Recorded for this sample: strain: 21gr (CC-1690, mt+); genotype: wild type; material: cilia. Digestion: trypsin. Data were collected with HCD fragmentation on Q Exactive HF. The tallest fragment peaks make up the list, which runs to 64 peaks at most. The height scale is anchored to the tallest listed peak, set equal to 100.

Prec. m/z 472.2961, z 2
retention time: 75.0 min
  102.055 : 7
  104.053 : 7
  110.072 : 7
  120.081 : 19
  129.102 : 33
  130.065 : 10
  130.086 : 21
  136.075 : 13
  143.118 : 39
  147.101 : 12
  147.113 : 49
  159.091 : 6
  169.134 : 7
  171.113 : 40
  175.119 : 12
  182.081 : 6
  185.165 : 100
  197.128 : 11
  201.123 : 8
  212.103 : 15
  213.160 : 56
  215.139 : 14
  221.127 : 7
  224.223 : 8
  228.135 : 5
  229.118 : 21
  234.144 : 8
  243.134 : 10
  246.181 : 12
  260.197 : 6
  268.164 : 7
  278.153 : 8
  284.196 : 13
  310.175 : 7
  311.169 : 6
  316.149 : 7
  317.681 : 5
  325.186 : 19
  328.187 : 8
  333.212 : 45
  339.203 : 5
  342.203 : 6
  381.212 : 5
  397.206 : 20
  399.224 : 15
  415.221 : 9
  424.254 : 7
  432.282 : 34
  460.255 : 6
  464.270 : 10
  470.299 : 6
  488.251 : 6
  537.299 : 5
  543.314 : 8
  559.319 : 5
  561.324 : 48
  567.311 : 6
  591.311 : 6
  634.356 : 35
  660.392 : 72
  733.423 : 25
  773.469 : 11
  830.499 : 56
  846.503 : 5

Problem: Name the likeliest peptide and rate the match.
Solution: LGIVEVSVK, very strong, 99%

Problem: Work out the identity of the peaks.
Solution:
185.165 → internal IV-CO
660.392 → y6
830.499 → y8
213.160 → internal IV
147.113 → y1
561.324 → y5
333.212 → y3
171.113 → b2
143.118 → a2
432.282 → y4
129.102 → y1-H2O
229.118 → internal VE
130.086 → y1-NH3
399.224 → internal GIVE
284.196 → b3
246.181 → y2
773.469 → y7
415.221 → internal VEVS
328.187 → internal VEV
543.314 → y5-H2O
201.123 → internal VE-CO
310.175 → internal VEV-H2O
316.149 → internal EVS
102.055 → E immonium
342.203 → internal IVE

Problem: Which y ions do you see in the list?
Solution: y1, y2, y3, y4, y5, y6, y7 and y8.